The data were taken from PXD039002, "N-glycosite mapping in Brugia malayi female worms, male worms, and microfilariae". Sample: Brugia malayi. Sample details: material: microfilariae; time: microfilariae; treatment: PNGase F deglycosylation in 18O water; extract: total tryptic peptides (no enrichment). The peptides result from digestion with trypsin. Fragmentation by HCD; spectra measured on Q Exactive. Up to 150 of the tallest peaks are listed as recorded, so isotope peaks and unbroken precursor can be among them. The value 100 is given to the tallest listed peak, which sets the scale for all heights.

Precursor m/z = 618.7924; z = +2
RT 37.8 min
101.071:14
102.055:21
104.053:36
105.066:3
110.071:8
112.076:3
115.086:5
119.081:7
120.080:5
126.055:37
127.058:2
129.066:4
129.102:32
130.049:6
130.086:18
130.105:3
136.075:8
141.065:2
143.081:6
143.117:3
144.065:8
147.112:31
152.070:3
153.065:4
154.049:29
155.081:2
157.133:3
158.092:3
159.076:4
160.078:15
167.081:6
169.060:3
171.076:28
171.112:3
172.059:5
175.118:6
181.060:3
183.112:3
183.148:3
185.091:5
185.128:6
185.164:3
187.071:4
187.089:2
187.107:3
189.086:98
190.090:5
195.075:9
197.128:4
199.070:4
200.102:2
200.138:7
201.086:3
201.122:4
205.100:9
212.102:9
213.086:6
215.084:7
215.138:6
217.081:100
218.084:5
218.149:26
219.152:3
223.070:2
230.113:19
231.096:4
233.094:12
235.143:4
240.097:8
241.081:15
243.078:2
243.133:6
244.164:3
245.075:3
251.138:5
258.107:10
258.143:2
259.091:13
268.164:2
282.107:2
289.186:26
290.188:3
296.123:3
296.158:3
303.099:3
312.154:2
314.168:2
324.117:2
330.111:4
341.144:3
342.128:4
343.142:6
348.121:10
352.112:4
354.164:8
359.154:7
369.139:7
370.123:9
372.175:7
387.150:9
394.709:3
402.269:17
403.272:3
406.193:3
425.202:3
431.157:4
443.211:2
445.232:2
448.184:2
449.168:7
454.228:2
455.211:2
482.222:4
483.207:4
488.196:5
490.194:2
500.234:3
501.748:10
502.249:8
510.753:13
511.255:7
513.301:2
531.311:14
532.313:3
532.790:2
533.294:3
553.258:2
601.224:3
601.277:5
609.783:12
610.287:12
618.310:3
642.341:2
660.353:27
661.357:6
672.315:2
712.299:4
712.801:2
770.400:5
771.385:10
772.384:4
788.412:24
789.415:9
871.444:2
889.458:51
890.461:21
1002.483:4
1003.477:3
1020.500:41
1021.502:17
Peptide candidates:
1) SEMTQEELAAK - 0.99
Modifications: none | Monoisotopic mass: 1235.5704 Da | Mass error: -0.1 ppm | Explained intensity: 73% | Bonds covered: 9 of 10 | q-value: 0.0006 | Protein's organism: Brugia malayi | Measured neutral mass: 1235.570 Da | Residues whose order the peaks leave open: S1-E2
Peak annotations:
m/z 101.071: imm. Q
m/z 102.055: imm. E
m/z 104.053: imm. M
m/z 115.086: internal-AA-CO
m/z 129.102: y_1-H2O
m/z 130.086: y_1-NH3
m/z 130.105: y_1-H2O isotope
m/z 143.081: internal-AA
m/z 147.112: y_1
m/z 157.133: internal-LA-CO
m/z 185.128: internal-LA
m/z 189.086: a_2
m/z 190.090: a_2 isotope
m/z 199.070: b_2-H2O
m/z 200.138: y_2-H2O
m/z 201.122: y_2-NH3
m/z 205.100: internal-MT-CO
m/z 212.102: internal-TQ-H2O
m/z 215.084: internal-MT-H2O
m/z 215.138: internal-EL-CO
m/z 217.081: b_2
m/z 218.084: b_2 isotope
m/z 218.149: y_2
m/z 219.152: y_2 isotope
m/z 230.113: internal-TQ
m/z 231.096: internal-EE-CO
m/z 233.094: internal-MT
m/z 240.097: internal-QE-H2O
m/z 241.081: internal-EE-H2O
m/z 243.133: internal-EL
m/z 258.107: internal-QE
m/z 259.091: internal-EE
m/z 289.186: y_3
m/z 290.188: y_3 isotope
m/z 296.158: internal-ELA-H2O
m/z 314.168: internal-ELA
m/z 330.111: b_3-H2O
m/z 341.144: internal-TQE-H2O
m/z 348.121: b_3
m/z 354.164: internal-EEL-H2O
m/z 359.154: internal-TQE
m/z 369.139: internal-QEE-H2O
m/z 372.175: internal-EEL
m/z 387.150: internal-QEE
m/z 394.709: y_7++
m/z 402.269: y_4
m/z 403.272: y_4 isotope
m/z 431.157: b_4-H2O
m/z 443.211: internal-EELA
m/z 445.232: y_8++
m/z 449.168: b_4
m/z 488.196: internal-TQEE
m/z 490.194: internal-EMTQ
m/z 500.234: internal-QEEL
m/z 501.748: y_9-H2O++
m/z 502.249: y_9-H2O++ isotope
m/z 510.753: y_9++
m/z 511.255: y_9++ isotope
m/z 513.301: y_5-H2O
m/z 531.311: y_5
m/z 532.313: y_5 isotope
m/z 609.783: parent-H2O++
m/z 610.287: parent-H2O++ isotope
m/z 642.341: y_6-H2O
m/z 660.353: y_6
m/z 661.357: y_6 isotope
m/z 770.400: y_7-H2O
m/z 771.385: y_7-NH3
m/z 772.384: y_7-NH3 isotope
m/z 788.412: y_7
m/z 789.415: y_7 isotope
m/z 871.444: y_8-H2O
m/z 889.458: y_8
m/z 890.461: y_8 isotope
m/z 1002.483: y_9-H2O
m/z 1003.477: y_9-H2O isotope
m/z 1020.500: y_9
m/z 1021.502: y_9 isotope